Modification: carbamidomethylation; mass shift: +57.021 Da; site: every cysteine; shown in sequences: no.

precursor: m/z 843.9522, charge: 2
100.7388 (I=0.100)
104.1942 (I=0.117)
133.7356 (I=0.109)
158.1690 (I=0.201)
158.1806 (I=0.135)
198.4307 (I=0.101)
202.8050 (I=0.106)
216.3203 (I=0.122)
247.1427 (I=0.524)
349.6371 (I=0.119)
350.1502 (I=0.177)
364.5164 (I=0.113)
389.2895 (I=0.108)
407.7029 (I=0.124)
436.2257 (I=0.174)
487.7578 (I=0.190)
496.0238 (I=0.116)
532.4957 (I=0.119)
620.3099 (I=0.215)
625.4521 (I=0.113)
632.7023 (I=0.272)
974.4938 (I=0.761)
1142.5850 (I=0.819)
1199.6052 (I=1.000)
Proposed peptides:
* VFLQGPAPVGTPSFNR, 90%
Mods: none; Taxon: Homo sapiens; Order not fixed by the main ion series: V1-F2, L3-Q4, P6-A7, P8-T11, P12-S13, F14-R16
Explained peaks: b_2 (247.1427), y_3 (436.2257), y_9^2+ (487.7578), y_5 (620.3099), y_9 (974.4938), y_11 (1142.5850), y_12 (1199.6052)

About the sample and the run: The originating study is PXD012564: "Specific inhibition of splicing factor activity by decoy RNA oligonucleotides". Species sampled: Homo sapiens. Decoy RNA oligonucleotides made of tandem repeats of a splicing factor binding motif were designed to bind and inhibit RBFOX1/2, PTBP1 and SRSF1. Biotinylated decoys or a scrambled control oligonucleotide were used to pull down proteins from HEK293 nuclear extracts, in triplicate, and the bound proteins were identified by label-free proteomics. Sample details: strain: HEK293; material: nuclear extract; extract: biotinylated RNA oligonucleotide pull-down. Cleaved with trypsin. Measurements were performed with Q Exactive as the instrument. Charge deconvolution was applied to those fragments whose charge was readable.